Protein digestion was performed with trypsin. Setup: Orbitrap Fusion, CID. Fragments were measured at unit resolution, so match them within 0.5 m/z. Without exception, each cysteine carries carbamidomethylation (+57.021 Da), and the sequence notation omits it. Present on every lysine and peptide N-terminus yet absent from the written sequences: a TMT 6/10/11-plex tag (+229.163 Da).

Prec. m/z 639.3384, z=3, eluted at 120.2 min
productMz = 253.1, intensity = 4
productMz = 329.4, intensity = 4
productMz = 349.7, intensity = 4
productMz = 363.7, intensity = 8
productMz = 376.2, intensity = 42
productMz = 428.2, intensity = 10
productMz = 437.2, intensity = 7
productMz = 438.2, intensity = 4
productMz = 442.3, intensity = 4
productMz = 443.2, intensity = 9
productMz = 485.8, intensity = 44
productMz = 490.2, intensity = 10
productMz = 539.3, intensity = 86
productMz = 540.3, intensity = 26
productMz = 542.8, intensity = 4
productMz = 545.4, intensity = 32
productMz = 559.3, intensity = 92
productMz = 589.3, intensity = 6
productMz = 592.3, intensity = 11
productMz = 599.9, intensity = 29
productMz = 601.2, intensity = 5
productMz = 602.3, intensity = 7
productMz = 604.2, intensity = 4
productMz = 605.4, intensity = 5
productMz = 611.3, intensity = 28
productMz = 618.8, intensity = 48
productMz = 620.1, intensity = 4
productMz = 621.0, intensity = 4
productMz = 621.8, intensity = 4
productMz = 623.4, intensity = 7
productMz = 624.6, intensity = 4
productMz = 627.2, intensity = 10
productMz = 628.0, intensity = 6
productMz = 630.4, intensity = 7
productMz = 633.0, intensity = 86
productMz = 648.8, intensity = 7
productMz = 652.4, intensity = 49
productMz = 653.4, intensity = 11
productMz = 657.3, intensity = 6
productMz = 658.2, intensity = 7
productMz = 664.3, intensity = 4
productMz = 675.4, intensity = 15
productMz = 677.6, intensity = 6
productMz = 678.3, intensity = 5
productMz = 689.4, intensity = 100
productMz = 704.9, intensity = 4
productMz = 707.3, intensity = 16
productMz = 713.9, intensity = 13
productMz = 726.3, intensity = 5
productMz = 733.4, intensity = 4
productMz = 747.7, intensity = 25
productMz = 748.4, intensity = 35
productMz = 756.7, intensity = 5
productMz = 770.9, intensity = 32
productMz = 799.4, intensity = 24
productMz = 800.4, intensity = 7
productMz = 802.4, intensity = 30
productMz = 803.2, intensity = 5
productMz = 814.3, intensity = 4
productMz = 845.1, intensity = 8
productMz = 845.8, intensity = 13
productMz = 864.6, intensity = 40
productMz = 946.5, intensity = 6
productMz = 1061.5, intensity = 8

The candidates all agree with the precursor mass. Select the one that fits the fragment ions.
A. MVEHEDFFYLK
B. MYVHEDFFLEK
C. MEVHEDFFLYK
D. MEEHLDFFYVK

Choose C, MEVHEDFFLYK.

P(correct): 0.99
Identified fragments: b4^2 363.7, y1 376.2, b5^2 428.2, y8^3 443.2, b6^2 485.8, b2 490.2, y2 539.3, y2 isotope 540.3, b7^2 559.3, b3 589.3, b8^2 633.0, y3 652.4, y3 isotope 653.4, y8^2 664.3, b9^2 689.4, y9^2 713.9, b4 726.3, b10^2 770.9, y4 799.4, y4 isotope 800.4, y5 946.5, y6 1061.5